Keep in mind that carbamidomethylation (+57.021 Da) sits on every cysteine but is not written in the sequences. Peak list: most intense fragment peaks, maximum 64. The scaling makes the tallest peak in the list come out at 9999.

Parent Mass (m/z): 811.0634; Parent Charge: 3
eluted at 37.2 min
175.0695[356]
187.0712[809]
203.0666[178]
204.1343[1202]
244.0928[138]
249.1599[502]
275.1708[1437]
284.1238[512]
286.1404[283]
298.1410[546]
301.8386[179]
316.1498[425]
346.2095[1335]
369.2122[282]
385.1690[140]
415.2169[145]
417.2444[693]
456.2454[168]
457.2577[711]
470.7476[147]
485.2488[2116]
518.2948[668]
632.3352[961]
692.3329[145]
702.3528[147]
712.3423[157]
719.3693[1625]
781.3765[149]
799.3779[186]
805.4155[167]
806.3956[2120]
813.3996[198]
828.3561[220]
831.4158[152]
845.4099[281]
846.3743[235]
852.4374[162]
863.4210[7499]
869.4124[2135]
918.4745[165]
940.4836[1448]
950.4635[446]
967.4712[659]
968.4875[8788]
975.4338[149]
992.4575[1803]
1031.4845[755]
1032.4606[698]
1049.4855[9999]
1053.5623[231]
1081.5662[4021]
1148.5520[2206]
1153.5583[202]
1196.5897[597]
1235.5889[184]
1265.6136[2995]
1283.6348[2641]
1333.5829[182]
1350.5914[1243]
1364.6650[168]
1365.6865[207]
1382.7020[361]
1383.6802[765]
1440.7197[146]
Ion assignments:
204.13: y2
275.17: y3
346.21: y4
417.24: y5
518.29: y6
632.34: y7
719.37: y8
806.40: y9
863.42: y10
992.46: y11
1049.49: y12
1148.55: y13
1235.59: y14
1350.59: y15
485.25: b4
869.41: b8
968.49: b9
1081.57: b10
1196.59: b11
1283.63: b12
1382.70: b13
813.40: b16^2
702.35: y8-17
845.41: y10-18
975.43: y11-17
1031.48: y12-18
1032.46: y12-17
1333.58: y15-17
950.46: b9-18
1265.61: b12-18
1364.67: b13-18
1365.69: b13-17
249.16: a2
457.26: a4
940.48: a9
175.07: SS internal
187.07: EG internal
203.07: N(deam)S internal
244.09: GEG internal
286.14: EGV internal
298.14: LN(deam)S-18 internal
316.15: LN(deam)S internal
385.17: PTEG internal
415.22: VLN(deam)S internal
Top candidate: YLAHPTEGVLN(deam)SVGEGSSNTAAAGK
Chance of being right: 99%
Modified residues: deamidation on N11
Calculated mass: 2430.1663 Da
Error: +0.9 ppm
Cleavages seen: 17 of 24
Protein match: PCI domain-containing protein (SMACR_06143, A0A8S8ZEF2)
Organism: Sordaria macrospora
Precursor neutral mass: 2430.168 Da
Stretches of unproven order: Y1-H4, P5-G8, G24-K25

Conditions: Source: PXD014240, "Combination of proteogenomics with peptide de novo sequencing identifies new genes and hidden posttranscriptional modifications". Species: Sordaria macrospora. Recorded for this sample: strain: R19027 (wild type); genotype: wild type; genome: PRJNA391581; material: mycelium; time: 7 days; medium: BMM liquid medium; method: trypsin digestion, pH 8. The peptides result from digestion with trypsin.